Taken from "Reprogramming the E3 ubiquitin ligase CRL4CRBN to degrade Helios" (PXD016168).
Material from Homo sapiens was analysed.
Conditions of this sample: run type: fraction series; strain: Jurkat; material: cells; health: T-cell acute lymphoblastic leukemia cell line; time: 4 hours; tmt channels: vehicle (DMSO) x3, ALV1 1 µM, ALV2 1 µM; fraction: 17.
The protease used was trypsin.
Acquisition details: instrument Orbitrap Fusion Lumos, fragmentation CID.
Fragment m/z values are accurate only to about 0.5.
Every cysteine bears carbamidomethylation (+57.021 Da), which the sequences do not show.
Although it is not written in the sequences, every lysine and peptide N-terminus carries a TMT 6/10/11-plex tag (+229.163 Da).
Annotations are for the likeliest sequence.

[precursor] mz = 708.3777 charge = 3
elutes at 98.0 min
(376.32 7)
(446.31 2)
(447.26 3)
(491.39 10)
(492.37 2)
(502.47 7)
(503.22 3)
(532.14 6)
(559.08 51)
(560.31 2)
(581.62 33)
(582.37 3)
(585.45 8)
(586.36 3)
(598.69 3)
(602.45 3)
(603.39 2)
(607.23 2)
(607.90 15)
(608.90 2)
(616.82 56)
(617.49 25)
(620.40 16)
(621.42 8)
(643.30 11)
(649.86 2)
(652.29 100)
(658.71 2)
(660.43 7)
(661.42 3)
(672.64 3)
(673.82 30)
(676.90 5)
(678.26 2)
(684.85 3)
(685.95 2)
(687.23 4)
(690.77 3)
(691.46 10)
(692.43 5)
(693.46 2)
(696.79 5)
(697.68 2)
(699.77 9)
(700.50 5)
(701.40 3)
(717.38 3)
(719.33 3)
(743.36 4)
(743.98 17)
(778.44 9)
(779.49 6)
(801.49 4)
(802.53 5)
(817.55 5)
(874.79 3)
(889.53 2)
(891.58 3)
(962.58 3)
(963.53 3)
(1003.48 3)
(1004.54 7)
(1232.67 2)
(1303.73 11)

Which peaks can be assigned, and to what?
y1 +K 376.32; y2 +D 491.39; y3 +E 620.40; y4 +A 691.46; y5 +S 778.44; y6 +L 891.58; y7 +A 962.58; y10 +QNV 1303.73; y10^2 652.29; b4 660.43; b8^2 581.62; b9 +A 1232.67; b9^2 616.82; b10^2 +L 673.82; y3-H2O 602.45; y10-H2O^2 643.30; b5-H2O 802.53; b9-H2O^2 607.90; y2 13C 492.37; y3 13C 621.42; b4 13C 661.42; y4 13C 692.43; y5 13C 779.49

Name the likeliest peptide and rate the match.
M[Oxidation]IAVCQNVALSAEDK
Probability correct: 0.99
Not ruled out: n/a

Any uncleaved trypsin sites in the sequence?
No missed cleavages.

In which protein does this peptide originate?
Large ribosomal subunit protein uL10m (MRPL10, Q7Z7H8), residues 95 to 109.

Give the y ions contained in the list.
y1, y2, y3, y4, y5, y6, y7 and y10.

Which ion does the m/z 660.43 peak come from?
The peak at m/z 660.43 belongs to b4, i.e. the first 4 residues (MIAV), charge 1+.